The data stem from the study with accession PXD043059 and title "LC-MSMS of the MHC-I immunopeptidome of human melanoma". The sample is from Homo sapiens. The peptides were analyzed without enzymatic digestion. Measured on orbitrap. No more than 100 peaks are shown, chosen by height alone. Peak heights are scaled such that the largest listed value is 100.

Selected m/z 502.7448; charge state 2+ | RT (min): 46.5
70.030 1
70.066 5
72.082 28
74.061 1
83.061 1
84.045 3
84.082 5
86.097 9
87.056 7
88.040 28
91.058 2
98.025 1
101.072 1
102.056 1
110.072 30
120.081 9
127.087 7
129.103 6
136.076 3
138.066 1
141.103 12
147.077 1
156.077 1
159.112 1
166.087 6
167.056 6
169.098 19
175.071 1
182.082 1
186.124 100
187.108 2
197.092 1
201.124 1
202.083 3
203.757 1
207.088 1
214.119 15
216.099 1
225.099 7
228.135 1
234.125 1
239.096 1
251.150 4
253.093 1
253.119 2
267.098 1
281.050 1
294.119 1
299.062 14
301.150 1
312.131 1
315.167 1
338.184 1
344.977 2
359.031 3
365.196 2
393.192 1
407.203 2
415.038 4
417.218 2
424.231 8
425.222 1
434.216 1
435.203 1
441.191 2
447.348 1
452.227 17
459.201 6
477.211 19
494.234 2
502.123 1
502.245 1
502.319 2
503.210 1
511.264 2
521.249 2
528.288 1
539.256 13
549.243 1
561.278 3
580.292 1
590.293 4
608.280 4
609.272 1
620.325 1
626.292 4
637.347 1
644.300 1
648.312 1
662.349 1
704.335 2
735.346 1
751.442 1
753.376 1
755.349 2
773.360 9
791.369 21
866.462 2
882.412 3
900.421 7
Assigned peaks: 166.087 y(1)+ +F; 253.119 y(2)+ +S; 477.211 y(4)+ +HS; 590.293 y(5)+ +I; 704.335 y(6)+ +N; 791.369 y(7)+ +S; 214.119 b(2)+ +NV; 301.150 b(3)+ +S; 459.201 y(4)-H2O+; 773.360 y(7)-H2O+; 197.092 b(2)-NH3+; 648.312 b(6)-NH3+; 735.346 b(7)-NH3+; 87.056 a(1)+; 186.124 a(2)+; 494.234 precursor-NH3++; 147.077 int. SS-CO; 159.112 int. VS-CO; 169.098 int. VS-H2O; 175.071 int. SS; 187.108 int. VS; 202.083 int. SN; 207.088 int. HS-H2O; 225.099 int. HS; 228.135 int. NI; 251.150 int. IH; 294.119 int. HSS-H2O; 312.131 int. HSS; 315.167 int. SNI; 338.184 int. IHS; 365.196 int. NIH; 452.227 int. SNIH; 72.082 imm V; 86.097 imm L/I; 110.072 imm H; 120.081 imm F
Best hit: NVSNIHSSF (confidence 99%)
PTMs: none
Elemental formula: C43H65N13O15
Calculated mass: 1003.4723 Da
Matched intensity: 64%
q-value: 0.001
Source protein: Ankyrin repeat domain-containing protein 12 (ANKRD12, Q6UB98)
Measured neutral mass: 1003.475 Da
Residues the ladder does not order: N1-V2, H6-S7